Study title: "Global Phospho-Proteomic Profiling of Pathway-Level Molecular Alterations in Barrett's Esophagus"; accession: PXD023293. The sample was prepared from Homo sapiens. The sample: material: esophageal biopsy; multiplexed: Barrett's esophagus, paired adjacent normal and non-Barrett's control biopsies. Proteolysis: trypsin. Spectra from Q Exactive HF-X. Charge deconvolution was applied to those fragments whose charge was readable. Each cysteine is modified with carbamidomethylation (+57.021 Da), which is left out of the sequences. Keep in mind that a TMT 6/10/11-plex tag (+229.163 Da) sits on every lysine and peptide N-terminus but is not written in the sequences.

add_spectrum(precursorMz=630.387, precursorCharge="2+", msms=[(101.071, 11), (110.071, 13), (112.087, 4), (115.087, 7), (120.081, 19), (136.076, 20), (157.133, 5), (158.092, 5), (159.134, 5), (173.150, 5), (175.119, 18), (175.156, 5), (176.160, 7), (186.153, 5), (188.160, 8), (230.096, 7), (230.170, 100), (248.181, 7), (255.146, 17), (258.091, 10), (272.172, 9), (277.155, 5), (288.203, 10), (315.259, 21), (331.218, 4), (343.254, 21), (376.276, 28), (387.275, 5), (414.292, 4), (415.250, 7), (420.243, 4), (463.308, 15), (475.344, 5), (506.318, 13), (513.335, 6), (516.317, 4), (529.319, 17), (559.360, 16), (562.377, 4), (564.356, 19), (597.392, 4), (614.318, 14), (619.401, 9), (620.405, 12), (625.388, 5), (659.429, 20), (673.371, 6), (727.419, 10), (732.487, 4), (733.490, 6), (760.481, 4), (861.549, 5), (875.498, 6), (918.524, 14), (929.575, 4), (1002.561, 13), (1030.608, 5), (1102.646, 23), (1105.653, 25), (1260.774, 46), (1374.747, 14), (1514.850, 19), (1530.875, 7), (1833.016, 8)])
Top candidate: IYIIQQPR 0.98
Mods: only the fixed ones; Elemental formula: C56[13C]4H99N14[15N]O14; Explained intensity: 32%; Bonds covered: 6 of 7; Protein's organism: Homo sapiens
Annotation: 101.071 -> Q immonium; 112.087 -> R-NH3 immonium; 136.076 -> Y immonium; 158.092 -> y1-NH3; 175.119 -> y1; 230.170 -> tag ion; 255.146 -> y2-NH3; 272.172 -> y2; 315.259 -> a1; 343.254 -> b1; 506.318 -> b2; 619.401 -> b3; 732.487 -> b4